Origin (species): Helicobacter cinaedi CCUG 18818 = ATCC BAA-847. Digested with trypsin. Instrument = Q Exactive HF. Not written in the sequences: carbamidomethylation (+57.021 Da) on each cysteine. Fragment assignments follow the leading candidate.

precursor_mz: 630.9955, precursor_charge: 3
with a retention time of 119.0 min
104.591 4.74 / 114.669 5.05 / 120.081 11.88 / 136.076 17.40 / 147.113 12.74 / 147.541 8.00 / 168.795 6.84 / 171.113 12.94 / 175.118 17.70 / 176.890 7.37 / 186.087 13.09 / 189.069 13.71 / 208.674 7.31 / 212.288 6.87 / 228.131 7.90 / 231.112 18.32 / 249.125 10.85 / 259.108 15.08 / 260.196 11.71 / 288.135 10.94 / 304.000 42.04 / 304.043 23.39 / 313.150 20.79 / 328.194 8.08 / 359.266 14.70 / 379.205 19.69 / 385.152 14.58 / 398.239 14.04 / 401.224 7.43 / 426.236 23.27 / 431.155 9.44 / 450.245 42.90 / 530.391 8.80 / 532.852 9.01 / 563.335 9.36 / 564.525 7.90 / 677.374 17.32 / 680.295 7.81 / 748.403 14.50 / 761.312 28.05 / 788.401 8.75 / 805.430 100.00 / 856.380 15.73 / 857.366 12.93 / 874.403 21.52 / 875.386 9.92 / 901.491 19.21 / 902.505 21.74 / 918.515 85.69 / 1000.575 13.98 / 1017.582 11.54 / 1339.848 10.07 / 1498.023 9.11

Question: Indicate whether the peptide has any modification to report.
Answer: None.

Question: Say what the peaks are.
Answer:
mz,ion
175.118,y1
379.205,y3
450.245,y4
563.335,y5
677.374,y6
748.403,y7
805.430,y8
918.515,y9
1017.582,y10
761.312,b7
874.403,b8
788.401,y8-17
901.491,y9-17
1000.575,y10-17
259.108,b2-18
431.155,b4-18
856.380,b8-18
857.366,b8-17
249.125,a2
171.113,int LG
186.087,int AN
313.150,int PTN
426.236,int PTNL
120.081,imm(F)

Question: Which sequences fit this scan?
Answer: EFGDPTNLVLGANIAGFR (99%)